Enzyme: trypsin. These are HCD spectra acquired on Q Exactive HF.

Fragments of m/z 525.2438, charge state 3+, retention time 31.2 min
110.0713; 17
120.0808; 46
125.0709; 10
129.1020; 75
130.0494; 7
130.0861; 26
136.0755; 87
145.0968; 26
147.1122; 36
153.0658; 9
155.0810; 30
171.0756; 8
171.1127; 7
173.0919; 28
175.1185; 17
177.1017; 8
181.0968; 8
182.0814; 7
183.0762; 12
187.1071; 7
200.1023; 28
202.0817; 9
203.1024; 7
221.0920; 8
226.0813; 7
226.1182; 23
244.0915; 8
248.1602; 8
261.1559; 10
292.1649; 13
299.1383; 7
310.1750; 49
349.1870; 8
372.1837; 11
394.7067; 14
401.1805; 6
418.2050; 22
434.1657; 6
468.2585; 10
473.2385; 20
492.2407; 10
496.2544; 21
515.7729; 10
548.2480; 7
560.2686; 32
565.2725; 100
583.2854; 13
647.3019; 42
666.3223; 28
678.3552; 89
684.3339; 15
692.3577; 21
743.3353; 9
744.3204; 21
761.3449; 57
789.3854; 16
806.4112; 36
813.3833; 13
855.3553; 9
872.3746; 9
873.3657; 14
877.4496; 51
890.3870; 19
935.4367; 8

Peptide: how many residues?
Length: 13 residues.

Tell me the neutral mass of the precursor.
1572.710 Da. Working: subtract the proton mass 1.00728 from the m/z, then multiply by 3.

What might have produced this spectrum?
KYGFSTENSSYYK - 0.99

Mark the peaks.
{"565.2725": "b5-H2O", "136.0755": "imm Y", "129.1020": "y1-H2O", "761.3449": "y6", "310.1750": "y2", "120.0808": "imm F", "647.3019": "y5", "147.1122": "y1", "560.2686": "y4", "666.3223": "b6-H2O", "130.0861": "y1-NH3", "496.2544": "b4", "744.3204": "y6-NH3", "473.2385": "y3", "890.3870": "y7", "684.3339": "b6", "873.3657": "y7-NH3", "292.1649": "b2", "813.3833": "b7", "583.2854": "b5", "468.2585": "a4", "202.0817": "internal NS", "872.3746": "y7-H2O", "743.3353": "y6-H2O", "221.0920": "internal YG", "244.0915": "internal EN", "349.1870": "b3", "226.0813": "internal EN-H2O"}

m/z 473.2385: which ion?
mz=473.2385; ion=y3; description=the last 3 residues (YYK), charge 1+

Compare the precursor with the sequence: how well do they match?
m/z (calc) = 525.2438; error = 0.0 ppm.

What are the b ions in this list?
b2, b3, b4, b5, b6 and b7.